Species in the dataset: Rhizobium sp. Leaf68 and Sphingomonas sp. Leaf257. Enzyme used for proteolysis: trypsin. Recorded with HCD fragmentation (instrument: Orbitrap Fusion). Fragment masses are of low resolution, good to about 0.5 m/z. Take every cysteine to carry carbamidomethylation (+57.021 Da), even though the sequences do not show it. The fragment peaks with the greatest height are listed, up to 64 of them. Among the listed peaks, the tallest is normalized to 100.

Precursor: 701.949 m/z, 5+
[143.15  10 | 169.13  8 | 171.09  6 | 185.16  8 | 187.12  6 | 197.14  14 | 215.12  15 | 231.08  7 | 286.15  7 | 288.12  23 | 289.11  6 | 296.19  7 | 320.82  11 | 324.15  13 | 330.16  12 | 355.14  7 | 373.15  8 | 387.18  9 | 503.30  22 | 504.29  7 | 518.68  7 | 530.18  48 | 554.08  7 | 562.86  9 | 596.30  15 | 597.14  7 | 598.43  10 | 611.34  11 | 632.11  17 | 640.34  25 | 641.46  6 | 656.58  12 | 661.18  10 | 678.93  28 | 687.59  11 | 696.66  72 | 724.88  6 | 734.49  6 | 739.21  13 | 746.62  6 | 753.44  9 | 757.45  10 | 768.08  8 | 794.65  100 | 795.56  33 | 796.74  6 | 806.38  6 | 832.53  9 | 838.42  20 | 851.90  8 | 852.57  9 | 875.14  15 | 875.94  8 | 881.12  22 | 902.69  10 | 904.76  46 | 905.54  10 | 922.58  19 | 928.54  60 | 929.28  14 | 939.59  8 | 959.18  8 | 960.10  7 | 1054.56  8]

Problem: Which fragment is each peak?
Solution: 503.30 -> y5; 640.34 -> y6; 320.82 -> y6(2+); 753.44 -> y7; 939.59 -> y8; 1054.56 -> y9; 632.11 -> y11(2+); 696.66 -> y12(2+); 794.65 -> y14(2+); 959.18 -> y17(2+); 881.12 -> y23(3+); 904.76 -> y24(3+); 928.54 -> y25(3+); 324.15 -> b3; 611.34 -> b6; 197.14 -> a2; 296.19 -> a3; 838.42 -> a9 or y22(3+); 902.69 -> y16(2+) or b17(2+); 504.29 -> y5 M+1; 641.46 -> y6 M+1

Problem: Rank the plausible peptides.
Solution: (pyro)-QIVDDGLAAQDQHSKLTDPVEAHDWLHGSLAR
Reliability: 0.99

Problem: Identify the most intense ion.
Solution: The identity of the m/z 794.65 peak is y14(2+): the last 14 residues (PVEAHDWLHGSLAR), charge 2+.

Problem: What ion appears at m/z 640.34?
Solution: m/z 640.34 is y6: the last 6 residues (HGSLAR), charge 1+.